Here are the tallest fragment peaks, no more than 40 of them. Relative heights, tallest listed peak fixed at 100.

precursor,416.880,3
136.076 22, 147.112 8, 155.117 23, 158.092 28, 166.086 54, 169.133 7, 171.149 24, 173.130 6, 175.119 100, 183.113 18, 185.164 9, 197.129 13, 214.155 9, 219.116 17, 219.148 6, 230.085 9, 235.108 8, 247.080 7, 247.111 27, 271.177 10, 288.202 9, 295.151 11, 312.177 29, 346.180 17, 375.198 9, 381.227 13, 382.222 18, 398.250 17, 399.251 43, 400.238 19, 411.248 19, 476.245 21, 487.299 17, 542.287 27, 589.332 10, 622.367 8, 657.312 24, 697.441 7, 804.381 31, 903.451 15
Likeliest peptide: VM[Oxidation]VVFDMVHR
Estimated confidence: 0.99
Lower-ranked matches: none
PTMs: oxidation on M2
Molecular formula: C55H89N15O14S2
Monoisotopic mass: 1247.6155 Da
Matched intensity: 47%
Backbone bonds with an ion: 8 of 9
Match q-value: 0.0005
Source protein: Cysteine--tRNA ligase (cysS, Q1LPF5)
Protein's organism: Cupriavidus metallidurans
Precursor neutral mass: 1247.618 Da
Marked peaks: 175.119 [y1], 804.381 [y6], 312.177 [y2], 158.092 [y1-NH3], 542.287 [y4], 247.111 [b2], 657.312 [y5], 411.248 [y3], 183.113 [b2-CH4SO], 219.116 [a2], 346.180 [b3], 903.451 [y7], 295.151 [y2-NH3]

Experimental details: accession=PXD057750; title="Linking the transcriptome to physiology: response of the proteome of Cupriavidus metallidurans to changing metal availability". Sample: Cupriavidus metallidurans CH34. Conditions of this sample: medium: Tris-buffered mineral salt medium with sodium gluconate. Enzymatic digestion was performed using trypsin. Mass spectrometer Orbitrap Exploris 480, fragmentation HCD.